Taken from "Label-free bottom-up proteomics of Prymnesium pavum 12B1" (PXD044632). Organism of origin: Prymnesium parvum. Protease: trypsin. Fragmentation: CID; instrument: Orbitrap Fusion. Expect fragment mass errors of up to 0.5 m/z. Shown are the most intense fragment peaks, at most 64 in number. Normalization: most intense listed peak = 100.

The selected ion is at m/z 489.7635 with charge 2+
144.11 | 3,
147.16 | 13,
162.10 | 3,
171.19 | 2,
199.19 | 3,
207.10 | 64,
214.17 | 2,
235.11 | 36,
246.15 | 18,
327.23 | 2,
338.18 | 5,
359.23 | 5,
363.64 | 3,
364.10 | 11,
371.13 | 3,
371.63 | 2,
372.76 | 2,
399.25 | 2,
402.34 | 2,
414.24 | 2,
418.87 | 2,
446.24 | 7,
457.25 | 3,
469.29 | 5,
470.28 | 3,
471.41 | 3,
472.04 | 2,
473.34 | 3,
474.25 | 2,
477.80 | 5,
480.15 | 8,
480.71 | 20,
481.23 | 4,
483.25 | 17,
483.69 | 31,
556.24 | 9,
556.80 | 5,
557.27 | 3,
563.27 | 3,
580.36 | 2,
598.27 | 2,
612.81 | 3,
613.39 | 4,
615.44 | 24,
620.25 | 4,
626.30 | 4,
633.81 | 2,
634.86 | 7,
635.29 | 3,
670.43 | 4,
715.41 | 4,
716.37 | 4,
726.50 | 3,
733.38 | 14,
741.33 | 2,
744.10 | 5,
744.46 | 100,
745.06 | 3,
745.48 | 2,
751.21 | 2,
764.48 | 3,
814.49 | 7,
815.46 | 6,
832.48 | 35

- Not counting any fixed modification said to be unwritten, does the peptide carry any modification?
  No, there is none to report.

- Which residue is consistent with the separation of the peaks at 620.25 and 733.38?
  The difference is 113.13, which corresponds to leucine or isoleucine (L/I), residue mass 113.08.

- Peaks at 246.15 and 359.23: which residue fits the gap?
  That is a gap of 113.08, so it matches leucine or isoleucine (L/I) (residue mass 113.08).

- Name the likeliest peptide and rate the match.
  #1 SFEQQLVK, 99%

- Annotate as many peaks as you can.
  147.16 → y1
207.10 → a2
235.11 → b2
246.15 → y2
359.23 → y3
364.10 → b3
372.76 → y6(2+)
469.29 → y4-H2O
480.71 → parent-H2O(2+)
615.44 → y5
620.25 → b5
715.41 → b6-H2O
716.37 → b6-NH3
726.50 → y6-H2O
733.38 → b6
744.46 → y6
814.49 → b7-H2O
832.48 → b7

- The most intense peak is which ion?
  m/z 744.46: y6, the last 6 residues (EQQLVK), charge 1+.